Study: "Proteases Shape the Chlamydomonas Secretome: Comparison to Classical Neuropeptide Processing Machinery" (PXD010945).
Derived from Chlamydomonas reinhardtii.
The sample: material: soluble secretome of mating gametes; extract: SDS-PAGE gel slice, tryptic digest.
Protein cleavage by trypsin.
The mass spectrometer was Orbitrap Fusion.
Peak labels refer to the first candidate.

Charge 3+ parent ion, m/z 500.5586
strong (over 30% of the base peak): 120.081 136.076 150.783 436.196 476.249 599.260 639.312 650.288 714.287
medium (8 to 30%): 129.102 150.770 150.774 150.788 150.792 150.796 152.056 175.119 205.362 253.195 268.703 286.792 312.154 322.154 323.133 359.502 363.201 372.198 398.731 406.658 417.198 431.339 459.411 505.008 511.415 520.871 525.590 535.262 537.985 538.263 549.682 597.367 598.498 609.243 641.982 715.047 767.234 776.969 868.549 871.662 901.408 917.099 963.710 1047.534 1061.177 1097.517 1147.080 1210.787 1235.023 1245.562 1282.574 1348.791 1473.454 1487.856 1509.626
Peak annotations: [(175.12, "y1 +R"), (322.15, "y2 +M[+15.9949]"), (436.20, "y3 +N"), (599.26, "y4 +Y"), (714.29, "y5 +D"), (476.25, "b4"), (639.31, "b5 +Y"), (901.41, "b7 +FD"), (372.20, "y3-CH4SO"), (535.26, "y4-CH4SO"), (650.29, "y5-CH4SO"), (312.15, "b3-NH3"), (120.08, "imm(F)"), (136.08, "imm(Y)")]
Best match: KAEFYFDYNM[+15.9949]R [secure, 99%]
Modifications: oxidation on M10 | Formula: C69H94N16O20S | Monoisotopic mass: 1498.6551 Da | Mass error: -0.8 ppm | Cleavages seen: 7 of 10 | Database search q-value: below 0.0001 | Order not fixed by the main ion series: K1-F4